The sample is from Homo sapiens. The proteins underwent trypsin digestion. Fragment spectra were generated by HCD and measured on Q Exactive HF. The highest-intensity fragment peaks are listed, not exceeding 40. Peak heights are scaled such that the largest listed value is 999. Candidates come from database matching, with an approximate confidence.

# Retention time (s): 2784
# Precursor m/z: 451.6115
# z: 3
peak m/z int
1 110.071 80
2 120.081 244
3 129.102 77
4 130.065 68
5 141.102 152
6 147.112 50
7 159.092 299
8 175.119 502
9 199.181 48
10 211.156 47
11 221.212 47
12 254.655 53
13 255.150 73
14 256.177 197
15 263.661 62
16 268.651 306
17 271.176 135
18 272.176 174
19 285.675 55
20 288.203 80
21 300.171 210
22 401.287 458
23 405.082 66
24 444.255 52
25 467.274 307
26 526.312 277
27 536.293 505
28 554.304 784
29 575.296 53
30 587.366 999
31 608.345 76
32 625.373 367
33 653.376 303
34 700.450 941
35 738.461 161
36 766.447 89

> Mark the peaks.
175.119 y1 +R; 288.203 y2 +L; 401.287 y3 +L; 587.366 y4 +W; 700.450 y5 +L; 256.177 b2 +RV; 467.274 b4 +PN; 554.304 b5 +S; 653.376 b6 +V; 271.176 y2-NH3; 285.675 y4-NH3 2+; 120.081 b2-NH3 2+; 536.293 b5-H2O; 268.651 b5-H2O 2+; 526.312 a5; 625.373 a6; 272.176 internal-LW-CO; 300.171 internal-LW; 159.092 Imm-W

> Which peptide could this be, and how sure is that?
RVPNSVLWLLR
P(correct): 0.99

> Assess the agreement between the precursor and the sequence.
The mass error is +2.8 ppm, as the calculated m/z is 451.6102.